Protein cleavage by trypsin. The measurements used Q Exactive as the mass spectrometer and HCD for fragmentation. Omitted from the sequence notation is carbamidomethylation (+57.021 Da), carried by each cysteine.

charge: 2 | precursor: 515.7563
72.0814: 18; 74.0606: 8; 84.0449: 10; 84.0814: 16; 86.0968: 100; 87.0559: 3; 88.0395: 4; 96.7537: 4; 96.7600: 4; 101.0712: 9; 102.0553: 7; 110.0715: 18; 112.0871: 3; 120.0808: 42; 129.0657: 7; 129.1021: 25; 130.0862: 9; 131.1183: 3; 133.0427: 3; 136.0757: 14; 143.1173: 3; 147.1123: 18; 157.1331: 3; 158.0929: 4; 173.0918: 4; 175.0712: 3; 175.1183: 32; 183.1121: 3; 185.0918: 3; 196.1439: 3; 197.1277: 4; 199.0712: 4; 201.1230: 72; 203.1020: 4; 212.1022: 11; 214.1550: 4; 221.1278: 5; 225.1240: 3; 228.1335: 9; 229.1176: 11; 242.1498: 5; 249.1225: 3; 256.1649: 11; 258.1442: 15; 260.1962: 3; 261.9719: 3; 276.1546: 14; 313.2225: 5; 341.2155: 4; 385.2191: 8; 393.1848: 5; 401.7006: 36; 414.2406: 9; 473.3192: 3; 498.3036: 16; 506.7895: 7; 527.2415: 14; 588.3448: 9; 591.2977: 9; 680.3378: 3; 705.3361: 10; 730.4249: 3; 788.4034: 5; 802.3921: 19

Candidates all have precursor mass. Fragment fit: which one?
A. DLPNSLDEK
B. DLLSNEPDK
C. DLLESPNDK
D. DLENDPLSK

A: DLPNSLDEK. How many b and y ions match? 8 for A, 4 for B, 4 for C and 4 for D.

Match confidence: secure
Peak assignments: 84.0449 is immonium E-H2O | 84.0814 is immonium K-NH3 | 86.0968 is immonium L/I | 87.0559 is immonium N | 88.0395 is a1 | 102.0553 is immonium E | 129.1021 is y1-H2O | 130.0862 is y1-NH3 | 147.1123 is y1 | 201.1230 is a2 | 212.1022 is int. PN | 229.1176 is b2 | 258.1442 is y2-H2O | 276.1546 is y2 | 393.1848 is y7-NH3^2 | 401.7006 is y7^2 | 527.2415 is b5 | 591.2977 is y5 | 705.3361 is y6 | 802.3921 is y7